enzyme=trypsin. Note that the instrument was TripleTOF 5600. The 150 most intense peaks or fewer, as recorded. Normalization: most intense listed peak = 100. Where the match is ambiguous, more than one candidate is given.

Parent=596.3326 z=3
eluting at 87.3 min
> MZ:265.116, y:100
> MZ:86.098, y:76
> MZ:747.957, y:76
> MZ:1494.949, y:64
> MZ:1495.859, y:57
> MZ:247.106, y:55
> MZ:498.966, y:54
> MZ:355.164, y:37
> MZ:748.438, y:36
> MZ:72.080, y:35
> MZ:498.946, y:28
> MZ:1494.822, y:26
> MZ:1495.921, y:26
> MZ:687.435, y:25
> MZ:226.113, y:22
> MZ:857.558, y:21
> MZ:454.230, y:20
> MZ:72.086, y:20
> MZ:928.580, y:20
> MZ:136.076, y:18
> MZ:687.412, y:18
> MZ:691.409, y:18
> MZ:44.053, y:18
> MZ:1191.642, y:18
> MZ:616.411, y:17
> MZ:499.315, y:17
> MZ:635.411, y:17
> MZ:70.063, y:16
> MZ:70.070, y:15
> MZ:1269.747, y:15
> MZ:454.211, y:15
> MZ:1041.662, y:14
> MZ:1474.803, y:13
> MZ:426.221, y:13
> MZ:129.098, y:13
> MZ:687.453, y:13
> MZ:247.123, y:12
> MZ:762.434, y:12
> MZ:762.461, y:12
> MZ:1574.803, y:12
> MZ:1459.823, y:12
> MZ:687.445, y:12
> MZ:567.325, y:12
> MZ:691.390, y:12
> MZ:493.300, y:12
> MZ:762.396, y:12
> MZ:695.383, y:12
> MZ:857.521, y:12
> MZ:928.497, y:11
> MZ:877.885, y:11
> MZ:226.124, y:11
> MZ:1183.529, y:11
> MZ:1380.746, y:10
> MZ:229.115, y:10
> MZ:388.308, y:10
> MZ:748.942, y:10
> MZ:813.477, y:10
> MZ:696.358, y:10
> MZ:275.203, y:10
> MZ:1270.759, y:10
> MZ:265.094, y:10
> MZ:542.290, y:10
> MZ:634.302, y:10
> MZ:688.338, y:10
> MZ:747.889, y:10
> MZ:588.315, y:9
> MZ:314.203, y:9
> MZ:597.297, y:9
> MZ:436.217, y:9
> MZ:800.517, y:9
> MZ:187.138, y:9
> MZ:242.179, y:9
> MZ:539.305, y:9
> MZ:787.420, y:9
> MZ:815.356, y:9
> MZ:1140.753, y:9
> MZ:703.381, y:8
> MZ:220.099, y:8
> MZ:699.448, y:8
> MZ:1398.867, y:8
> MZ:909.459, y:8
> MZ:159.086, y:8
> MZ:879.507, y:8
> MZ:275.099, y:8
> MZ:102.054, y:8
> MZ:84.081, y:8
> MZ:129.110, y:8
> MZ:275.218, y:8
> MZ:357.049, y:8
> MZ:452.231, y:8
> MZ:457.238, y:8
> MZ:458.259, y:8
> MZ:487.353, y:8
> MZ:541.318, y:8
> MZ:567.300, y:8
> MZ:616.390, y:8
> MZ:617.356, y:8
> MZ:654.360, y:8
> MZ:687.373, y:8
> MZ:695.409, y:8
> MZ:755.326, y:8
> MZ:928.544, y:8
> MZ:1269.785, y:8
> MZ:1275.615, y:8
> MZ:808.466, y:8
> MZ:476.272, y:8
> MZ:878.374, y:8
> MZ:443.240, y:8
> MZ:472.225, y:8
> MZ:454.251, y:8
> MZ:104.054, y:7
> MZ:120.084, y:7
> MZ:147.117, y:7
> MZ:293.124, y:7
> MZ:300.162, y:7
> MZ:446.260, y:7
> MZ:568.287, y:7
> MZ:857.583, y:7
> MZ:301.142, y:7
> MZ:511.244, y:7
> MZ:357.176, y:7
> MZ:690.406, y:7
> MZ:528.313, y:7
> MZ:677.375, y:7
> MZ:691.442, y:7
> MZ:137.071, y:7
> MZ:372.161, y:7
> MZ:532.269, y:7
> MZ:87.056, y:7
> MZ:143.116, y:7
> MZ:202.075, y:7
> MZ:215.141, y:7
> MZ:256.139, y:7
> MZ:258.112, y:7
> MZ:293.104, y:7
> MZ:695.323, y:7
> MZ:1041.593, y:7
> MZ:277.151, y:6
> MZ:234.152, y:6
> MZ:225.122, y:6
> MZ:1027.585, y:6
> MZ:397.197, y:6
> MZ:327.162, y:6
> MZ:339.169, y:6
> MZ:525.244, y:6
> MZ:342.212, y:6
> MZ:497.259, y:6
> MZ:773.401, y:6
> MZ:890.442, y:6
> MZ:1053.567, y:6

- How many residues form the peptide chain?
  Peptide length = 16 residues.

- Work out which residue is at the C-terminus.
  That is lysine (K).

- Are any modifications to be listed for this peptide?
  Negative.

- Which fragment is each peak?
  y1 +K = 147.117, y2 +K = 275.203, y3 +I = 388.308, y4 +V = 487.353, y5 +E = 616.411, y6 +A = 687.445, y7 +L = 800.517, y8 +G = 857.558, y9 +A = 928.580, y10 +L = 1041.662, y11 +V = 1140.753, y12 +E = 1269.785, y12++ = 635.411, y13++ +Q = 699.448, y14 +P = 1494.949, y14++ = 747.957, y14+++ = 498.966, b2 +EY = 293.124, y13-H2O++ = 690.406, b2-H2O = 275.099, b3-H2O = 372.161, b14-H2O = 1494.822, a1 = 102.054, a2 = 265.116, int. AEV = 300.162, int. QEV-H2O = 339.169, int. PQE = 355.164, int. QEV = 357.176, int. PQEV = 454.230, int. PQEVL = 567.325, immonium P = 70.063, immonium V = 72.080, immonium K-NH3 = 84.081, immonium L/I = 86.098, immonium Y = 136.076

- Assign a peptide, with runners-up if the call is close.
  {"EYPQEVLAGLAEVIKK": "99%"}